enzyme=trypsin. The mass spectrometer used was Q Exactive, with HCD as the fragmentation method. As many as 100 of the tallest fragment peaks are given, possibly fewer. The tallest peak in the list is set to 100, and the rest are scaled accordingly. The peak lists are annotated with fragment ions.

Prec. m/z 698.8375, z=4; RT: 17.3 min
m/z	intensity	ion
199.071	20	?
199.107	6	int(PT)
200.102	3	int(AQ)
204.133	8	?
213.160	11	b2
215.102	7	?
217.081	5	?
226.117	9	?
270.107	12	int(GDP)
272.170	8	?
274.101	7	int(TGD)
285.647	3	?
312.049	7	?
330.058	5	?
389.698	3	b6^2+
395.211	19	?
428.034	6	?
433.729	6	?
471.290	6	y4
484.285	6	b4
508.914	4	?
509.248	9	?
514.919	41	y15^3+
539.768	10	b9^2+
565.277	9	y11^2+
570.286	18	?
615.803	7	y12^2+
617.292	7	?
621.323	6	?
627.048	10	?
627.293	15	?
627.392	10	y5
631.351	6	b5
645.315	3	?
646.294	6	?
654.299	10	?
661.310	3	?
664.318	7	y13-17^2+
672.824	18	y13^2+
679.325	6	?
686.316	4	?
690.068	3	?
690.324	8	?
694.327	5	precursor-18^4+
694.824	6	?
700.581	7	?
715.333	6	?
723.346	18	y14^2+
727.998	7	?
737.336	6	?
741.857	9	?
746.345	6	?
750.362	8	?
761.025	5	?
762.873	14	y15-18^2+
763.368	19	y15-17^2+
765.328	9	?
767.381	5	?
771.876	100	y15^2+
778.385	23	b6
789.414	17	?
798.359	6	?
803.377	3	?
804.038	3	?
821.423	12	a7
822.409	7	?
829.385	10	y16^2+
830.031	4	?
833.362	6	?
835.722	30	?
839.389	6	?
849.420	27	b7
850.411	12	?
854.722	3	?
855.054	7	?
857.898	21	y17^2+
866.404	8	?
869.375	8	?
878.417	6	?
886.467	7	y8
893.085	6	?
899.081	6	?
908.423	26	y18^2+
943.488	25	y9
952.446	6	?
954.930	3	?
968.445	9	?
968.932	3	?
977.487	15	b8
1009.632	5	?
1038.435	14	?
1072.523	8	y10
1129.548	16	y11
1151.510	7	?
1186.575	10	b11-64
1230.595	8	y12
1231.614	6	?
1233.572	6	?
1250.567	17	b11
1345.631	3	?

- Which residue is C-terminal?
  The residue is lysine (K).

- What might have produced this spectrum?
  VIDRFM(+15.99)AQTGDPTNTGEGGSDRPNLK
Estimated probability: 99%

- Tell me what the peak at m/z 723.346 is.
  Ion y14^2+ is the peak at m/z 723.346: the last 14 residues (TNTGEGGSDRPNLK), charge 2+.

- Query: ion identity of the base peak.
  m/z 771.876 is assigned as y15^2+, that is, the last 15 residues (PTNTGEGGSDRPNLK), charge 2+.